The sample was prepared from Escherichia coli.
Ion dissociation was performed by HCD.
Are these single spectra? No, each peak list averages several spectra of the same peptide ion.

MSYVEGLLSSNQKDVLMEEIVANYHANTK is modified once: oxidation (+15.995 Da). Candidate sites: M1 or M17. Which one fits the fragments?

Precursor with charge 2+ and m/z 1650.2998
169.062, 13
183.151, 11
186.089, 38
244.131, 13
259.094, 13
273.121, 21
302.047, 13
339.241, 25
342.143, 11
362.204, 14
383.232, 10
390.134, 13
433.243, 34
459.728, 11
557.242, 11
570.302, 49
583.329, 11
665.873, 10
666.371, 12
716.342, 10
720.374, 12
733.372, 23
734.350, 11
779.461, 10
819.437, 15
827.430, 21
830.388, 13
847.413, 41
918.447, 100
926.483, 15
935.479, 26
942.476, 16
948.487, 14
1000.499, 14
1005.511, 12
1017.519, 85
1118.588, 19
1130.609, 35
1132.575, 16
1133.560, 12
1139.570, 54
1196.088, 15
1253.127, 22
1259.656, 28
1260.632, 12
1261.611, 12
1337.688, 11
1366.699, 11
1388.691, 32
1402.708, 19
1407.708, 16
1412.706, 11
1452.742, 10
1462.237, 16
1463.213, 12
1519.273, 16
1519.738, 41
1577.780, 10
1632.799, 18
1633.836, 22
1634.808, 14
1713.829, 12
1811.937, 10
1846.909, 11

M1 is the modified position, so the peptide reads M[+15.9949]SYVEGLLSSNQKDVLMEEIVANYHANTK. Ion(s) y21++ at 1196.088, y13 at 1519.738 and y14 at 1632.799: match for M1, no match for M17.

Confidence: confident
Matched peaks: 186.089 is int. AN, 244.131 is int. KD, 259.094 is int. EE, 362.204 is y3, 390.134 is int. MEE, 433.243 is y4, 570.302 is y5, 716.342 is y6-NH3, 733.372 is y6, 830.388 is y7-NH3, 847.413 is y7, 918.447 is y8, 1000.499 is y9-NH3, 1017.519 is y9, 1130.609 is y10, 1133.560 is b11-CH4SO, 1196.088 is y21++, 1259.656 is y11, 1261.611 is b12-CH4SO, 1337.688 is y24++, 1388.691 is y12, 1519.738 is y13, 1632.799 is y14, 1846.909 is y16